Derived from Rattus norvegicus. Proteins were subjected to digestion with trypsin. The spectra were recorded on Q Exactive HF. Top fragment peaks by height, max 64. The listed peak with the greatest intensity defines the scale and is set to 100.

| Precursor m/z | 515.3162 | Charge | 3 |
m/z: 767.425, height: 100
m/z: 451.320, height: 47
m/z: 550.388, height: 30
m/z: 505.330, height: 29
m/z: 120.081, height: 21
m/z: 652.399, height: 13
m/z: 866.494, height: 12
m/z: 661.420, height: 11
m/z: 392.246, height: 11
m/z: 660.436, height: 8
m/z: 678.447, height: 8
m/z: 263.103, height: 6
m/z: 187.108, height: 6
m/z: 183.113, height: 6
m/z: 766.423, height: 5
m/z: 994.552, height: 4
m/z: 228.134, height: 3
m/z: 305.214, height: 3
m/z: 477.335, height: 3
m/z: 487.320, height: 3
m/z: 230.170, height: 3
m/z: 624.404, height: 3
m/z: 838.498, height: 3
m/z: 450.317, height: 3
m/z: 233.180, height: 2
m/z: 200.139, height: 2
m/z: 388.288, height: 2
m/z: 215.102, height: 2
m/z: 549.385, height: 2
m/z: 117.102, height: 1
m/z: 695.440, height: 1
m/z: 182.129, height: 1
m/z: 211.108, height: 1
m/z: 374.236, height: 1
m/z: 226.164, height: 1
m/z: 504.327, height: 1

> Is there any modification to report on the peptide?
Yes, specifically a TMTpro tag on the N-terminus and a TMTpro tag on K8.

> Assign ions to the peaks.
mz,ion
451.320,y1 +K[TMTpro]
226.164,y1++
550.388,y2 +V
678.447,y3 +Q
392.246,b1 +[TMTpro]-S
505.330,b2 +L
652.399,b3 +F
767.425,b4 +D
866.494,b5 +V
994.552,b6 +Q
660.436,y3-H2O
661.420,y3-NH3
487.320,b2-H2O
477.335,a2
624.404,a3
838.498,a5
187.108,int. DV-CO
200.139,int. VQ-CO
215.102,int. DV
228.134,int. VQ
263.103,int. FD
120.081,immonium F
305.214,tag ion

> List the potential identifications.
#1 [TMTpro]-SLFDVQVK[TMTpro] 0.99

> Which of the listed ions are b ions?
b1, b2, b3, b4, b5 and b6.

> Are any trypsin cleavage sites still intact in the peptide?
None present.